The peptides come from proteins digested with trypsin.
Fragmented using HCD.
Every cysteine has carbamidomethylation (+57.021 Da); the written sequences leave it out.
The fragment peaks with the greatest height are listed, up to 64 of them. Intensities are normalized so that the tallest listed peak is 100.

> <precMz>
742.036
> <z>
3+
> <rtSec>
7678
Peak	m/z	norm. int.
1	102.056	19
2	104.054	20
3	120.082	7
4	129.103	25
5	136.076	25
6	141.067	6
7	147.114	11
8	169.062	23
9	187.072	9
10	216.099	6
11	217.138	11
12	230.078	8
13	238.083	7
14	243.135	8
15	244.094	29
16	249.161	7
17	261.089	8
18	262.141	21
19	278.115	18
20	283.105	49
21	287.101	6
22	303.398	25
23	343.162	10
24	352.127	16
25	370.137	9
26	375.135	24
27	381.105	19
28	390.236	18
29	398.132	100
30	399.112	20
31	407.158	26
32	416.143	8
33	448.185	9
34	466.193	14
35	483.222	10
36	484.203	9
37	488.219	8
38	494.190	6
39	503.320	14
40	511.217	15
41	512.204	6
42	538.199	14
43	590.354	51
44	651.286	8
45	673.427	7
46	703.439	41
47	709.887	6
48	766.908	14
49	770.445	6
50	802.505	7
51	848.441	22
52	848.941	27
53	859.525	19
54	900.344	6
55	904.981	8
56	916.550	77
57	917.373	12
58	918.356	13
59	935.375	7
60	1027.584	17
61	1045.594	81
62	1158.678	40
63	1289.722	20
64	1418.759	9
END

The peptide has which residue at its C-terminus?
That is lysine (K).

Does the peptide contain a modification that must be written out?
No, nothing to report.

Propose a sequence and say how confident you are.
  EGNDLYNEMIEGGVISLKDK (99%)

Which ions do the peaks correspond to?
102.056	a1
104.054	Imm-M
129.103	y1-18
136.076	Imm-Y
147.114	y1
169.062	b2-18
187.072	b2
216.099	int. NE-28
230.078	int. ND
243.135	int. IE
244.094	int. NE
261.089	int. EM
262.141	y2
278.115	int. YN
283.105	b3-18
287.101	int. GND
343.162	int. NDL
375.135	int. NEM
390.236	y3
398.132	b4-18
399.112	b4-17
407.158	int. YNE
416.143	b4
488.219	int. NEMI
503.320	y4
511.217	b5-18
512.204	b5-17
538.199	int. YNEM
590.354	y5
703.439	y6
709.887	y13^2
766.908	y14^2
802.505	y7
848.441	y15^2
848.941	y15^2+i
859.525	y8
904.981	y16^2
916.550	y9
917.373	b8-18
918.356	b8-17
935.375	b8
1027.584	y10-18
1045.594	y10
1158.678	y11
1289.722	y12
1418.759	y13

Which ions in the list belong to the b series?
b2, b4 and b8.

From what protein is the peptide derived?
ATP synthase subunit beta, mitochondrial (ATPsynbeta, Q05825), residues 219 to 238; it is shared, with other genes numbering 1.